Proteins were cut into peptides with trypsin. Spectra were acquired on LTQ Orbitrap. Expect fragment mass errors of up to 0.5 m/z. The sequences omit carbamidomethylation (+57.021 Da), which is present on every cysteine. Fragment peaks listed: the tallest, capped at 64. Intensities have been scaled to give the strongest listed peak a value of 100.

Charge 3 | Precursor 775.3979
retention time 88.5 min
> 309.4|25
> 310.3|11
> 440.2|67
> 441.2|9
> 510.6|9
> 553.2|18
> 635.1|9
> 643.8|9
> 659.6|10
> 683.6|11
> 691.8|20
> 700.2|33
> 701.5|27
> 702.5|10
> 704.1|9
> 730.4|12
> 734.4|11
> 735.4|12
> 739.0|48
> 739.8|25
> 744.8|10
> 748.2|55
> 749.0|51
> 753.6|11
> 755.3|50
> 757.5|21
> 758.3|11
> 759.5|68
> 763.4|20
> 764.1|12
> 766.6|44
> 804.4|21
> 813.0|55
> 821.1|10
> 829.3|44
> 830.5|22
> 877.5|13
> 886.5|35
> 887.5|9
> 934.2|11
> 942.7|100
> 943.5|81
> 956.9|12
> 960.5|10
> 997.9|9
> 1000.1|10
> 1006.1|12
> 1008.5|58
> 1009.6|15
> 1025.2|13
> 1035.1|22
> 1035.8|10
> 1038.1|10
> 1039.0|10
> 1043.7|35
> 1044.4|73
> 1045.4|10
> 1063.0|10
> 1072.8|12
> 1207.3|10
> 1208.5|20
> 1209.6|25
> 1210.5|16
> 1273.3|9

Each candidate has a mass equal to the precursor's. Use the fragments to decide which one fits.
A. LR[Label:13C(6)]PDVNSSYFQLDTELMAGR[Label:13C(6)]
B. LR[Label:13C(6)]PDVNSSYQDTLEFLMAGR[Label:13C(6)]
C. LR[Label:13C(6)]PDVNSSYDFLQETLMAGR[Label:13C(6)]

B, peptide LR[Label:13C(6)]PDVNSSYQDTLEFLMAGR[Label:13C(6)]. A count of matched b and y ions gives 12 for A, 17 for B and 12 for C.

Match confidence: 99%
Explained peaks:
m/z 309.4: y3
m/z 440.2: y4
m/z 553.2: y5
m/z 700.2: y6
m/z 829.3: y7
m/z 942.7: y8
m/z 1043.7: y9
m/z 643.8: y11++
m/z 1025.2: y18++
m/z 701.5: b6
m/z 691.8: b12++
m/z 748.2: b13++
m/z 886.5: b15++
m/z 1008.5: b17++
m/z 1044.4: b18++
m/z 1072.8: b19++
m/z 877.5: b15-H2O++
m/z 934.2: b16-H2O++
m/z 441.2: y4 isotope
m/z 702.5: b6 isotope